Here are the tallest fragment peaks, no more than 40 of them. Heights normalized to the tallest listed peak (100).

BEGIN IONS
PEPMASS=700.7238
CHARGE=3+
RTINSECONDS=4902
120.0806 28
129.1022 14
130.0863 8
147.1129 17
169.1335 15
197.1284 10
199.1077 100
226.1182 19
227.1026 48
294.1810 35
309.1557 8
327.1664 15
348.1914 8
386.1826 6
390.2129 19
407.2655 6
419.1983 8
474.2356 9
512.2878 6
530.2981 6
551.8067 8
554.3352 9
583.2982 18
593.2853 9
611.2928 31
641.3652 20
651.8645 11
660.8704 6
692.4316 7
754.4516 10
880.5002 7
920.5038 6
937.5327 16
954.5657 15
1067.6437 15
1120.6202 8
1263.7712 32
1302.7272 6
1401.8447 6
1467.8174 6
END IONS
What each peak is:
- 147.11: y1
- 294.18: y2
- 407.27: y3
- 554.34: y4
- 641.37: y5
- 754.45: y6
- 954.57: y8
- 1067.64: y9
- 1263.77: y11
- 937.53: y16(2+)
- 227.10: b2
- 419.20: b7(2+)
- 129.10: y1-18
- 130.09: y1-17
- 880.50: y15-17(2+)
- 199.11: a2
- 169.13: internal PV-28
- 197.13: internal PV
- 226.12: internal PQ
- 309.16: internal PQT-18
- 327.17: internal PQT
- 348.19: internal LSF
- 386.18: internal TFH
- 474.24: internal PQTF
- 611.29: internal PQTFH
- 120.08: F immonium
Interpretation: PEPQTFHPVLSLLSFLFK (firm)
Modifications: none | Calculated monoisotopic mass: 2099.1455 Da | Precursor mass error: +1.9 ppm | Share of listed intensity explained: 81% | Bond coverage: 10 of 17 | Protein match: Inositol-3-phosphate synthase 1 (ISYNA1, Q9NPH2) | Order not shown by the fragments: P1-E2, P3-H7, P8-V9, S11-L12

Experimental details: The sample under study is from Homo sapiens. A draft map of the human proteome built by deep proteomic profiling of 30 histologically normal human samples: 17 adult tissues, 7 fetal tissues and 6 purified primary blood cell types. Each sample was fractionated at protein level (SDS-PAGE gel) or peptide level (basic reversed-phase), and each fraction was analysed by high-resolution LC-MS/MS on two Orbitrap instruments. Precursor fragmentation: HCD.